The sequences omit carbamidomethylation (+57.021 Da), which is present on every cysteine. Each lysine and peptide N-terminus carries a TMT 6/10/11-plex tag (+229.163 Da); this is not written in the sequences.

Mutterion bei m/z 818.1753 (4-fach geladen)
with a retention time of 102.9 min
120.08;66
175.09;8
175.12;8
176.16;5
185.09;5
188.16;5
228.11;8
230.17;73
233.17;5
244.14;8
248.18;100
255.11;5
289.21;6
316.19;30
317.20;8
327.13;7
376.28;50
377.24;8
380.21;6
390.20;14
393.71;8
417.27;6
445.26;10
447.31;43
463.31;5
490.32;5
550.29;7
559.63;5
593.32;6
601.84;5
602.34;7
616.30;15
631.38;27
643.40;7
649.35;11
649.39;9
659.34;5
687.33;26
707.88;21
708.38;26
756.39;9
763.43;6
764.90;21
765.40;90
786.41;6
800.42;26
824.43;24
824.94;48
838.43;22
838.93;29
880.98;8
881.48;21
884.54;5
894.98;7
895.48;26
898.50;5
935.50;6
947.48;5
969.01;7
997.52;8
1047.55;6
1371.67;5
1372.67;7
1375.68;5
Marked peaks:
120.08 F immonium
230.17 intact tag
289.21 a1
317.20 b1
327.13 int. PDN
376.28 y1
393.71 b6^2+
417.27 a3
445.26 b3
447.31 y2
593.32 b9-17^2+
601.84 b9^2+
602.34 b9^2+ isotope
631.38 y3-18
649.35 b5
649.39 y3
707.88 b11^2+
708.38 b11^2+ isotope
763.43 y4
764.90 b12^2+
786.41 b6
838.43 b13^2+
838.93 b13^2+ isotope
881.48 b7-18
894.98 b14^2+
Possible peptides: {"SGAFGHLFRPDNFIFGQSGAGNNW[+15.9949]AK": "75%", "anything else": "25%"}

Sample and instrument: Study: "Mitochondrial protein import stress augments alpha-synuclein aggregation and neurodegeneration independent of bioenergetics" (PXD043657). Sample: Mus musculus. Digested with trypsin. The instrument used was Orbitrap Fusion Lumos.